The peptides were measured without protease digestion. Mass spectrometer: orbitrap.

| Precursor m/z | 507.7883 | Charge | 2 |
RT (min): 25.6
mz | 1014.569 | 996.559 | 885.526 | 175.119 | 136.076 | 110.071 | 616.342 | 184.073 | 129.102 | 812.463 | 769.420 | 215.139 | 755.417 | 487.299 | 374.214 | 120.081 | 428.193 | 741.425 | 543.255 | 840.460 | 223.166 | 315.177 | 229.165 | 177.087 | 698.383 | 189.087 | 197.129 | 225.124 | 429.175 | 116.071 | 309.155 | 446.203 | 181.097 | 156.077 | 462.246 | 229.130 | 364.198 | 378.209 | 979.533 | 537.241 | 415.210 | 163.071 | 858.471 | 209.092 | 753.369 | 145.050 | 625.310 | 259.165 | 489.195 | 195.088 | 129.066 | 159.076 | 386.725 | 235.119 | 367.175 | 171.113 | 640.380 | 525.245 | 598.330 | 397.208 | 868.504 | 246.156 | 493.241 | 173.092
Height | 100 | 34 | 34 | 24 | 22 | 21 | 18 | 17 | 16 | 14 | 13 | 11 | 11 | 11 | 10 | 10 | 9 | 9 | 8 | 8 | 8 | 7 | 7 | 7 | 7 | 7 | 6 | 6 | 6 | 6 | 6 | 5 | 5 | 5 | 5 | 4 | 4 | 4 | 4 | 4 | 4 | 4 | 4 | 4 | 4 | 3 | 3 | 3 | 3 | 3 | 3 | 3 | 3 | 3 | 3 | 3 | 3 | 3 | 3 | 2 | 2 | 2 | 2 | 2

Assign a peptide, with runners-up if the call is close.
ELRELGAAR (99%)

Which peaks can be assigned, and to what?
175.119: y1+
215.139: a2+
225.124: b2-H2O+
229.130: y2-NH3+
246.156: y2+
374.214: y4+
378.209: y7-NH3++
386.725: y7++
487.299: y5+
598.330: y6-H2O+
616.342: y6+
698.383: b6+
741.425: a7+
755.417: y7-NH3+
769.420: b7+
812.463: a8+
840.460: b8+
868.504: y8-NH3+
885.526: y8+
1014.569: precursor+